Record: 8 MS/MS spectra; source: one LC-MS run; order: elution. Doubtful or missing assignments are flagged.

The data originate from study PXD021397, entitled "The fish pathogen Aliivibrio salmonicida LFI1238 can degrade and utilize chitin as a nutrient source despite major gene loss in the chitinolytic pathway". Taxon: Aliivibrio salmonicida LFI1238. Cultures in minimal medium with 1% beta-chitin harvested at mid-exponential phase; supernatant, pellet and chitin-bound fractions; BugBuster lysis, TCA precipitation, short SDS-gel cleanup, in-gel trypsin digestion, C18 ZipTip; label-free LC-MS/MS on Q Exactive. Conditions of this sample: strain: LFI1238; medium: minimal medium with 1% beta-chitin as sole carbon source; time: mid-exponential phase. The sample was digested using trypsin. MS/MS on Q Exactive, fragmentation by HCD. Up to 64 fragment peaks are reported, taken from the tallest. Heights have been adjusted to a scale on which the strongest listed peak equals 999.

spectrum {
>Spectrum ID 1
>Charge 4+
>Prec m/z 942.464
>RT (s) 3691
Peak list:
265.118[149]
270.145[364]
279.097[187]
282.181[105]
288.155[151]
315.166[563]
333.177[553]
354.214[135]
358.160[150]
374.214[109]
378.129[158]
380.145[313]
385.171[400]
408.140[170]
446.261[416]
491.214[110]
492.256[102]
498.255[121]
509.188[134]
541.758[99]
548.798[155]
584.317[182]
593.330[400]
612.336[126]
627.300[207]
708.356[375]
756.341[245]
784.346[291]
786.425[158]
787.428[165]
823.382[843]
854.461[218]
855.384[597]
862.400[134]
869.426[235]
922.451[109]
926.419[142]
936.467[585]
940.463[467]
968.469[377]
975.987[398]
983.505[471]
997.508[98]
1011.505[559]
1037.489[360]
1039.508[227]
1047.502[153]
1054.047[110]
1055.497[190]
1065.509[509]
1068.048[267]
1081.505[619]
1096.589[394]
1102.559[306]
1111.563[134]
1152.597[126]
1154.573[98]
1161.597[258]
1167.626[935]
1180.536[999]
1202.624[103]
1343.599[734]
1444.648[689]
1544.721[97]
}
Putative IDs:
1. KVPTADLEELAPQKADEDALSVTYDEIDDFLEGK selected as M+2	confident, 99%
Modifications: none | Chemical formula: C165H258N38O62 | Explained intensity: 73% | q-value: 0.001 | Protein's organism: Aliivibrio salmonicida | Precursor neutral mass: 3765.827 Da (M+2 peak)
Assignments: 1180.536 y10, 1167.626 b11, 823.382 y7, 1343.599 y11, 1444.648 y12, 936.467 y8, 315.166 y3-H2O, 1011.505 b19++, 333.177 y3, 1065.509 y9, 983.505 b9, 446.261 y4, 593.330 y5, 385.171 internal-PTAD, 975.987 b18++, 1096.589 b10, 708.356 y6, 270.145 internal-PTA, 380.145 internal-TYD, 1102.559 b21-H2O++, 1068.048 b20++, 854.461 b8, 627.300 internal-PTADLE, 279.097 internal-YD, 584.317 b11++, 408.140 internal-YDE, 787.428 b15-H2O++, 378.129 internal-DDF, 548.798 b10++, 1047.502 y9-H2O, 288.155 internal-SVT, 358.160 internal-DLE, 265.118 internal-TY, 354.214 internal-PQK, 1111.563 b21++, 509.188 internal-TYDE, 612.336 b6, 498.255 internal-PTADL, 491.214 internal-IDDF, 282.181 internal-LAP, 1202.624 b23-H2O++, 492.256 b9++

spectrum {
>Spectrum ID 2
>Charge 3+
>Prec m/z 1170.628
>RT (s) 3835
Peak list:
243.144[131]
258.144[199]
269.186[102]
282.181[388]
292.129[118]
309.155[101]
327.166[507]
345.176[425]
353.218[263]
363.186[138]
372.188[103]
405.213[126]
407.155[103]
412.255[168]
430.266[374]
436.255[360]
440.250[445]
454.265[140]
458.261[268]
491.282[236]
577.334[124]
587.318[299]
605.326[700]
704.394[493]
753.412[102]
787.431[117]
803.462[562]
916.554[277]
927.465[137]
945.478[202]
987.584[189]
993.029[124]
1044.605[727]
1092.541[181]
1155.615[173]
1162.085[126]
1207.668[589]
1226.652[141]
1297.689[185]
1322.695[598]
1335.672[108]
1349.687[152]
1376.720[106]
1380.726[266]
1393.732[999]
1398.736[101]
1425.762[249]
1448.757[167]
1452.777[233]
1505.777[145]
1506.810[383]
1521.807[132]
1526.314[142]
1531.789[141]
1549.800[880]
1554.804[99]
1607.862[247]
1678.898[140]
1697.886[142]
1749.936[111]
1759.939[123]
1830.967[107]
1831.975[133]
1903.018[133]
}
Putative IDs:
1. SLSGIFPQSFRDLTPIAATIADYGAIVVNKESK selected as M+1	confident, 98%
Modifications: none | Chemical formula: C159H254N40O49 | Explained intensity: 78% | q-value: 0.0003 | Protein's organism: Aliivibrio salmonicida | Precursor neutral mass: 3508.862 Da (M+1 peak)
Assignments: 1393.732 y13, 1549.800 b14, 1044.605 y10, 605.326 b6, 1322.695 y12, 1207.668 y11, 803.462 y7, 327.166 b4-H2O, 704.394 y6, 440.250 b5-H2O, 345.176 b4, 282.181 internal-PIA, 1506.810 y14, 430.266 a5, 587.318 b6-H2O, 916.554 y8, 458.261 b5, 353.218 internal-PIAA, 1607.862 y15, 491.282 y4, 1452.777 b28++, 258.144 internal-KE, 987.584 y9, 1448.757 b13, 1526.314 y28++, 1531.789 b14-H2O, 1678.898 y16, 454.265 internal-PIAAT, 363.186 y3, 1831.975 b17 iso1, 1521.807 a14, 243.144 internal-NK, 405.213 internal-SGIF, 993.029 b19-H2O++, 577.334 a6, 1759.939 b16, 292.129 internal-YGA, 1749.936 y17, 1335.672 b12, 1830.967 b17, 407.155 internal-ADYG, 372.188 internal-NKE

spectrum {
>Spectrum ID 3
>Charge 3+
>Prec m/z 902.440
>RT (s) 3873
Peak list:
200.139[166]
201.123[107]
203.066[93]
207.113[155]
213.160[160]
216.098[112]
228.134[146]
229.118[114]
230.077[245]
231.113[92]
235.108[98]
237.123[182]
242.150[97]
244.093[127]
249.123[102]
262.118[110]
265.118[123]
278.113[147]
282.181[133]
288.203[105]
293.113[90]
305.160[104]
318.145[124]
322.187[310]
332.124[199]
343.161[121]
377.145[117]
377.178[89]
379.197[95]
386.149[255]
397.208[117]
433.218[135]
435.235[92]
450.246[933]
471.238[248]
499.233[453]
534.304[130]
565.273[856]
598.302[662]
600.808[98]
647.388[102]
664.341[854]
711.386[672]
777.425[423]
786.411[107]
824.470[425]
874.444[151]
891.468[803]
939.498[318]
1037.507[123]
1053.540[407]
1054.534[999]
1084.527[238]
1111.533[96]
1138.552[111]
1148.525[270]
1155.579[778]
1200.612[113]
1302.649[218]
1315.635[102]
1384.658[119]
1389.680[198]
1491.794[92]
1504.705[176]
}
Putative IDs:
1. M(ox)THIVLLDNFDSFTYNLVDQFR selected as M+1	confident, 98%
Modifications: oxidation on M1 | Chemical formula: C123H182N30O37S | Explained intensity: 88% | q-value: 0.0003 | Protein's organism: Aliivibrio salmonicida | Precursor neutral mass: 2704.298 Da (M+1 peak)
Assignments: 1054.534 y8, 450.246 y3, 565.273 y4, 664.341 y5, 891.468 y7, 1155.579 y9, 711.386 b6, 598.302 b5, 499.233 b4, 824.470 b7, 777.425 y6, 1053.540 b9, 939.498 b8, 322.187 y2, 386.149 b3, 471.238 a4, 230.077 internal-DN, 1302.649 y10, 1389.680 y11, 237.123 internal-TY-CO, 1504.705 y12, 200.139 internal-NL-CO, 213.160 internal-IV, 207.113 internal-SF-CO, 874.444 y7-NH3, 278.113 internal-YN, 228.134 internal-NL, 433.218 y3-NH3, 534.304 b5-CH4SO, 244.093 internal-DQ, 265.118 internal-TY, 1037.507 y8-NH3, 343.161 internal-LDN, 1384.658 b12-H2O, 377.145 internal-DNF, 229.118 internal-LD, 1200.612 b10, 216.098 internal-DQ-CO, 1138.552 y9-NH3, 262.118 internal-NF, 201.123 internal-LD-CO, 305.160 y2-NH3, 1315.635 b11, 249.123 internal-FT, 647.388 b6-CH4SO, 600.808 b10++, 235.108 internal-SF, 203.066 internal-DS, 435.235 b4-CH4SO, 231.113 internal-FT-H2O

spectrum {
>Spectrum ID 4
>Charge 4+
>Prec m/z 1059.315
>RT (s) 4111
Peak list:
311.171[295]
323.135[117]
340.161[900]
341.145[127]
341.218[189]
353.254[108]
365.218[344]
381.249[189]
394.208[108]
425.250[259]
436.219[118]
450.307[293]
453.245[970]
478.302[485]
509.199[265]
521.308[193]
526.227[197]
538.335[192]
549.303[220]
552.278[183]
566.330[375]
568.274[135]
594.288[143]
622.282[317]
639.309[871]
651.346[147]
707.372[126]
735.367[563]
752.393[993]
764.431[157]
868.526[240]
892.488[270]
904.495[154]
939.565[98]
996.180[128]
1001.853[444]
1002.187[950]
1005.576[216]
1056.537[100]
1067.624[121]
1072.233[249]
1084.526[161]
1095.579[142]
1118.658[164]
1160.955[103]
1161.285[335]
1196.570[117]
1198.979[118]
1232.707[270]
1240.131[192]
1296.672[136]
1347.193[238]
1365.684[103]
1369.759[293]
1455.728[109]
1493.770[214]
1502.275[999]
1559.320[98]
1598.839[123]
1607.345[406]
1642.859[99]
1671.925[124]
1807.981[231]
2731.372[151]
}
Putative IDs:
1. ADPQNLLPVAPIPNVTLNQQWDHSTLHNLIQLVYDVR selected as M+2	confident, 99%
Modifications: none | Chemical formula: C191H299N53O56 | Explained intensity: 79% | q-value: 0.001 | Protein's organism: Aliivibrio salmonicida | Precursor neutral mass: 4233.231 Da (M+2 peak)
Assignments: 1502.275 y25++, 752.393 b7, 453.245 internal-PQNL, 1002.187 y25+++ iso1, 340.161 internal-PQN, 639.309 b6, 735.367 b7-NH3, 478.302 internal-PVAPI, 1001.853 y25+++, 1607.345 y27++, 566.330 internal-PQNLL, 365.218 internal-PVAP, 1161.285 y30+++ iso1, 622.282 b6-NH3, 311.171 internal-PNV, 1369.759 y11, 1232.707 y10, 892.488 y7, 509.199 b5-NH3, 1347.193 y22++, 1807.981 y15, 1005.576 y8, 1493.770 y25-NH3++, 526.227 b5, 521.308 internal-PIPNV, 1240.131 y20++, 381.249 internal-LPVA, 341.218 internal-NLL, 552.278 y4, 1118.658 y9, 764.431 y6, 904.495 y15++, 651.346 y5, 1095.579 y28+++, 1296.672 y21++, 341.145 internal-DPQ, 1598.839 y27-NH3++, 1160.955 y30+++, 1642.859 y28++

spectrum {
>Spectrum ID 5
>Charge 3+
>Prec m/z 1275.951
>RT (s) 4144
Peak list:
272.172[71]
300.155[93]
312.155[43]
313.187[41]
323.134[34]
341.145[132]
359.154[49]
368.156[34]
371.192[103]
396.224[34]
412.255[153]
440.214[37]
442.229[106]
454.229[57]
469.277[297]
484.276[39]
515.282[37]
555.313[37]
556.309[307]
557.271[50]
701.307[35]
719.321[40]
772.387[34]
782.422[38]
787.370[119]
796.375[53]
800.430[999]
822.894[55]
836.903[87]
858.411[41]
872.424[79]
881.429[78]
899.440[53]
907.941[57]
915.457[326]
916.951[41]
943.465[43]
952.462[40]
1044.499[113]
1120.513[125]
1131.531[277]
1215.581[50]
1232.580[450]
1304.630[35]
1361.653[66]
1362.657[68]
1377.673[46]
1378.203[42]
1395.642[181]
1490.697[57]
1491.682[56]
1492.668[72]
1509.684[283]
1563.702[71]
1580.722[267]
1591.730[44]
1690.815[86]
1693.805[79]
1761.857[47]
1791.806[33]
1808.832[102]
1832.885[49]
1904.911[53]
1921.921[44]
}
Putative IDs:
1. GSASTSDLSDKAIQETVAAALDIANYTSEDPFSGPAPK selected as M+1	confident, 99%
Modifications: none | Chemical formula: C164H258N42O63 | Explained intensity: 88% | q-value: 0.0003 | Protein's organism: Aliivibrio salmonicida | Precursor neutral mass: 3824.831 Da (M+1 peak)
Assignments: 800.430 y8, 1232.580 y12, 915.457 y9, 556.309 y6, 469.277 y5, 1509.684 y14, 1131.531 y11, 1580.722 y15, 1395.642 y13, 412.255 y4, 341.145 internal-QET-H2O, 1120.513 b12, 787.370 b16-H2O++, 1044.499 y10, 442.229 internal-AIQE, 371.192 internal-IQE, 1808.832 y17, 300.155 internal-ALD, 836.903 b17-H2O++, 1690.815 b17, 872.424 b18-H2O++, 1693.805 y16, 881.429 b18++, 1492.668 y14-NH3, 1563.702 y15-NH3, 1362.657 b14 iso1, 1361.653 b14, 907.941 b19-H2O++, 1490.697 b15, 1491.682 y14-H2O, 796.375 b16++, 557.271 internal-PFSGPA, 359.154 internal-QET, 1832.885 b19, 1761.857 b18, 1591.730 b16, 1921.921 y18, 943.465 b20-H2O++, 313.187 internal-AIQ, 916.951 b19++, 719.321 b8, 952.462 b20++, 782.422 y8-H2O, 701.307 b8-H2O, 1791.806 y17-NH3

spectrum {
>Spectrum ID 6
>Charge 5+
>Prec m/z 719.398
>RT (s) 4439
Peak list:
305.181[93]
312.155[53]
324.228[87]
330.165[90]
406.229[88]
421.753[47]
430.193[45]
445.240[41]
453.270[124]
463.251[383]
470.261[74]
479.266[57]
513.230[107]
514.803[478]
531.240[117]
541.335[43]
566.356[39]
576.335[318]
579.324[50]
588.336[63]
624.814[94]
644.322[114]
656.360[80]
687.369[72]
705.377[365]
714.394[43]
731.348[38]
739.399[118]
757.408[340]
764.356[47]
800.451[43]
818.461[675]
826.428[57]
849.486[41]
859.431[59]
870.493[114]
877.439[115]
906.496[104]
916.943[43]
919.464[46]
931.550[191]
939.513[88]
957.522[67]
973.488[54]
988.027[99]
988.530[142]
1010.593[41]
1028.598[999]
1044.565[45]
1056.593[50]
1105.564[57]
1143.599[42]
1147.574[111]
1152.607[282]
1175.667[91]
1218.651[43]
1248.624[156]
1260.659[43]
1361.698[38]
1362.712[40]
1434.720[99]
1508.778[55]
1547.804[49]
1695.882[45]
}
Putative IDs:
1. IIKGEDTISVTGNVLRDYLTDLFPILELGTSAK selected as M+1	confident, 99%
Modifications: none | Chemical formula: C162H267N39O52 | Explained intensity: 78% | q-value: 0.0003 | Protein's organism: Aliivibrio salmonicida | Precursor neutral mass: 3591.954 Da (M+1 peak)
Assignments: 1028.598 y10, 818.461 y8, 514.803 y10++, 463.251 y5, 705.377 y7, 757.408 b7, 576.335 y6, 1152.607 b21++, 931.550 y9, 988.530 b18++ iso1, 453.270 internal-PILE, 739.399 b7-H2O, 870.493 b8, 906.496 b17++, 988.027 b18++, 305.181 y3, 1175.667 y11, 330.165 internal-DTI, 406.229 y4, 939.513 b9-H2O, 324.228 internal-PIL, 656.360 b6, 470.261 b9-H2O++, 687.369 y7-H2O, 957.522 b9, 588.336 y11++, 479.266 b9++, 312.155 internal-DTI-H2O, 579.324 b11++, 1056.593 b10, 430.193 internal-KGED, 1044.565 b19++, 541.335 b5, 800.451 y8-H2O, 714.394 b14++, 1143.599 b21-H2O++, 1010.593 y10-H2O, 445.240 y5-H2O, 566.356 internal-PILEL

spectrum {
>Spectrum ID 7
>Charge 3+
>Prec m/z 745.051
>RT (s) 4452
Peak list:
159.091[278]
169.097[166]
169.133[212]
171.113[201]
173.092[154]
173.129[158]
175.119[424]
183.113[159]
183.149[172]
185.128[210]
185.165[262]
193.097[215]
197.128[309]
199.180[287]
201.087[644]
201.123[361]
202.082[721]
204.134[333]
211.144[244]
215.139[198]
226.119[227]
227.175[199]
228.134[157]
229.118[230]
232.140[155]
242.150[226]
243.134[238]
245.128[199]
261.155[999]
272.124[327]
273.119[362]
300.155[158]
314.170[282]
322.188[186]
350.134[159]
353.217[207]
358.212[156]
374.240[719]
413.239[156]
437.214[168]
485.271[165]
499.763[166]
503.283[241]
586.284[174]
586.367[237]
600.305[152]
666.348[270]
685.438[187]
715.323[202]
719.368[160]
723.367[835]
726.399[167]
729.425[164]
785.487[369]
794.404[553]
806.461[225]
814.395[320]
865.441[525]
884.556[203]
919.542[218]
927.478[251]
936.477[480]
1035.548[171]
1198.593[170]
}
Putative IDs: no peptide assigned
Precursor neutral mass: 2232.131 Da

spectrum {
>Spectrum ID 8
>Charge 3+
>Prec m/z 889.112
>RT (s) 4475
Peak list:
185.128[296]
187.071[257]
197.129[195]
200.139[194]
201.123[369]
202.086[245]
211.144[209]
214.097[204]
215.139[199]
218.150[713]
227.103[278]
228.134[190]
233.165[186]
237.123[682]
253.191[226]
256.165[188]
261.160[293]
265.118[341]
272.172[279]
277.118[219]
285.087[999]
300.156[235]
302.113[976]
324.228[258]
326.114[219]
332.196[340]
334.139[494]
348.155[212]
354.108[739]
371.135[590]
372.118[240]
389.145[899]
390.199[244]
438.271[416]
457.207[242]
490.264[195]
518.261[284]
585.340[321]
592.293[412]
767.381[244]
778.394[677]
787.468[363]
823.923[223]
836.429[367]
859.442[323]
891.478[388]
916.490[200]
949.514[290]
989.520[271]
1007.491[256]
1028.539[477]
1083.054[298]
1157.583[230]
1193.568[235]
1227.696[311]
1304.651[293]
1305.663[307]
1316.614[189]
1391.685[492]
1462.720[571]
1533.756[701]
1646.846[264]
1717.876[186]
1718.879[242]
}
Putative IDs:
1. WDSLGEFLALAASFEHLSVTTGN(deam)AK	confident, 98%
Modifications: deamidation on N23 | Chemical formula: C121H181N29O39 | Explained intensity: 60% | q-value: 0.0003 | Protein's organism: Aliivibrio salmonicida | Precursor neutral mass: 2664.314 Da
Assignments: 302.113 b2, 389.145 b3, 218.150 y2, 1533.756 y15, 237.123 y5-H2O++, 778.394 y8, 371.135 b3-H2O, 1462.720 y14, 334.139 internal-GEF, 1391.685 y13, 1028.539 y10, 592.293 y6, 891.478 y9, 201.123 y2-NH3, 332.196 internal-FLA, 859.442 y17++, 1305.663 y12 iso1, 185.128 internal-LA, 1304.651 y12, 261.160 internal-FL, 989.520 y19++, 1646.846 y16, 187.071 internal-GE, 390.199 y4, 767.381 y15++, 1718.879 y17 iso1, 300.156 internal-LGE, 1157.583 y11, 823.923 y16++, 277.118 internal-EF, 200.139 y2-H2O, 256.165 internal-ALA, 233.165 internal-FL-CO, 1717.876 y17